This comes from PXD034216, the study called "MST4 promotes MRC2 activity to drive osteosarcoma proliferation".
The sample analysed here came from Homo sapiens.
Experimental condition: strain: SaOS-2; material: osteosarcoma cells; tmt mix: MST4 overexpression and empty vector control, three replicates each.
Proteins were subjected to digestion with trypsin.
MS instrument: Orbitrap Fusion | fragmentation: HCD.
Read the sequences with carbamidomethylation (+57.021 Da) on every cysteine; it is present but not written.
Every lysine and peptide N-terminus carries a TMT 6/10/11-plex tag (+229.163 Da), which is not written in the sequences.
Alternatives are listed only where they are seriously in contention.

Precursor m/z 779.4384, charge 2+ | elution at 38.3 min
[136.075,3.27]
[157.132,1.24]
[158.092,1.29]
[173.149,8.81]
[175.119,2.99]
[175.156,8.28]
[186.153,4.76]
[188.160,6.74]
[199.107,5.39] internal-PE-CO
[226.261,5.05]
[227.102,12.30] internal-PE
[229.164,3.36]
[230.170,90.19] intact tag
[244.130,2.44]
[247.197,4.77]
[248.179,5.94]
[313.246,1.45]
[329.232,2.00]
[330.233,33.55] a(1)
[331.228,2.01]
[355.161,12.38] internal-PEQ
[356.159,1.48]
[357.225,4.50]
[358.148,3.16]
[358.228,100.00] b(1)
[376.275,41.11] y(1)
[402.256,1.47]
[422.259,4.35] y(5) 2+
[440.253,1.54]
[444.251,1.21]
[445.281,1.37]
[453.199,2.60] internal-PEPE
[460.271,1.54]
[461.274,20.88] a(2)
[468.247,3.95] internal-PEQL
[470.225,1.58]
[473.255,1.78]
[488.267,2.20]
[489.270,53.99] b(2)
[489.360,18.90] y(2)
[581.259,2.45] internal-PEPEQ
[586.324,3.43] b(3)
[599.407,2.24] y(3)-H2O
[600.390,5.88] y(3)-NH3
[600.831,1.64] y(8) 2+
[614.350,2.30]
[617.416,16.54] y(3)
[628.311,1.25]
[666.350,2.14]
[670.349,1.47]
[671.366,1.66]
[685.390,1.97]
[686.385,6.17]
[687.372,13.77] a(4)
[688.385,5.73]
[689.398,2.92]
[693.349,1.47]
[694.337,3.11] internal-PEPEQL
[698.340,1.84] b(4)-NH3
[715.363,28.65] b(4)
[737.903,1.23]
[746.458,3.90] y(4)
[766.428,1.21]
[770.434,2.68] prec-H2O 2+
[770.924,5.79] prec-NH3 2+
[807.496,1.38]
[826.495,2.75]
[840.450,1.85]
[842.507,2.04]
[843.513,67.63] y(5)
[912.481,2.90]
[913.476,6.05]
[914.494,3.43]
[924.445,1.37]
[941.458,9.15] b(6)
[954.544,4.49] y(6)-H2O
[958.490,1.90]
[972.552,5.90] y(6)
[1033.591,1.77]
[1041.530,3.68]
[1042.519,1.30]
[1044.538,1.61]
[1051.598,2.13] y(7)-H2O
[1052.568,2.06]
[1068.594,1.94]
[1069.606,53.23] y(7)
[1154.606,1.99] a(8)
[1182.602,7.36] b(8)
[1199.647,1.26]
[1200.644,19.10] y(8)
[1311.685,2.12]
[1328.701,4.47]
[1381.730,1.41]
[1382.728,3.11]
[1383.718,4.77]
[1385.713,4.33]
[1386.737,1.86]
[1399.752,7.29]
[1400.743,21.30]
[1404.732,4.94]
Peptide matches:
1. QMPEPEQLK	confident, 99%
PTMs: only the fixed ones
Elemental formula: C63[13C]8H118N14[15N]2O20S
Monoisotopic mass: 1556.8638 Da
Precursor mass error: -1.0 ppm
Share of listed intensity explained: 76%
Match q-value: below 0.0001
Protein match: Protein diaphanous homolog 1 (DIAPH1, O60610)
Residues: 897-905
Organism: Homo sapiens
Precursor neutral mass: 1556.862 Da
Order taken from the database: none